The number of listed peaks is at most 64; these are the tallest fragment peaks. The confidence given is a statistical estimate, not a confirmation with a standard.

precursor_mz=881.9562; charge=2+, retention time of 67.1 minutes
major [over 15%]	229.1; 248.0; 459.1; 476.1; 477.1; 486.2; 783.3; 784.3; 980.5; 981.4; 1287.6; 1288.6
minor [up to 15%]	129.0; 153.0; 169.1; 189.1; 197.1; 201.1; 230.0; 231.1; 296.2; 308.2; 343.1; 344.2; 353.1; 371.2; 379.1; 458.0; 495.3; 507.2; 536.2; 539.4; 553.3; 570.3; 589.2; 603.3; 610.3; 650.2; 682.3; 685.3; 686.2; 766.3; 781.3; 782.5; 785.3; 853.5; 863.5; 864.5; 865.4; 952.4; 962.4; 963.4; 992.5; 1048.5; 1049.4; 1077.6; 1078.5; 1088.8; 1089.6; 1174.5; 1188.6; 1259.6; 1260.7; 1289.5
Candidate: AKPSSVDPVVPPIPMND (very high, 99%)
Mods: none | Formula: C78H127N19O25S | Intensity explained: 72% | Backbone bonds with an ion: 9 of 16 | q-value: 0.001 | From protein: Pyruvate carboxylase (LOC108715122, A0A1L8GCZ4) | Residues: 520-536 | Termini: one end was not made by the enzyme
Fragment assignments: y7 783.3, y4 476.1, b10 980.5, y7+i 784.3, y9 981.4, b13 1287.6, b13+i 1288.6, y2 248.0, y4+i 477.1, y4-NH3 459.1, b7 685.3, y7-NH3 766.3, y6 686.2, y3 379.1, a13 1259.6, b10-H2O 962.4, a10 952.4, y2-NH3 231.1, y4-H2O 458.0, b6 570.3, b11 1077.6, y5 589.2, b6-NH3 553.3, b9-H2O 863.5, b12 1174.5

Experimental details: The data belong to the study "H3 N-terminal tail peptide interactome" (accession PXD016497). The sample derives from Xenopus laevis. Recorded for this sample: material: egg extract; extract: biotinylated H3.3 N-terminal tail peptide pull-down, streptavidin beads. Proteins were cut into peptides with trypsin. Peptides were fragmented with HCD and the spectra were recorded on Orbitrap Fusion. Fragments were measured at unit resolution, so match them within 0.5 m/z.